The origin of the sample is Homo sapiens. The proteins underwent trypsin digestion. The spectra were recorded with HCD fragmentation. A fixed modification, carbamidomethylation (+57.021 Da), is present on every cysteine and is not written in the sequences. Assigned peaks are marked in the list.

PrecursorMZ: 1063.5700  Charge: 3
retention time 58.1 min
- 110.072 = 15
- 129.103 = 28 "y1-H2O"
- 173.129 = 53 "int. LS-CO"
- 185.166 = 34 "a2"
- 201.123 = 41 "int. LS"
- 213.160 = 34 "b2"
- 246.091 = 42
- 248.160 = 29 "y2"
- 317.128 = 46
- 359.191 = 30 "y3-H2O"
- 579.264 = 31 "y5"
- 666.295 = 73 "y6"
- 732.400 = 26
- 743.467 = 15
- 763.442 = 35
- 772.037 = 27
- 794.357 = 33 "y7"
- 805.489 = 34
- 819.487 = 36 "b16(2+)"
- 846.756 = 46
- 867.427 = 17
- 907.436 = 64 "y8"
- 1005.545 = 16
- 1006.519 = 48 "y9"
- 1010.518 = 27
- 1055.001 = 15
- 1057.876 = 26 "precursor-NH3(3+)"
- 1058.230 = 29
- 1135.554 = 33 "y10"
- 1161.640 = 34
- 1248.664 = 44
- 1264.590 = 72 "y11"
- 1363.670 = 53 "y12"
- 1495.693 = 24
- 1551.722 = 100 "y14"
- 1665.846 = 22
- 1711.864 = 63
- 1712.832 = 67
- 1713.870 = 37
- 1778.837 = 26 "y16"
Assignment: VLSGALKLDSKNALNIGMVEEVLQSSDETK, probable, 90%
Precursor mass error: +7.4 ppm
Matched intensity: 55%
Cleavages seen: 12 of 29
Protein: Ethylmalonyl-CoA decarboxylase (ECHDC1, Q9NTX5)
Protein's organism: Homo sapiens
Order not fixed by the main ion series: V1-L2, S3-L14, N15-I16, G17-M18, S26-E28, T29-K30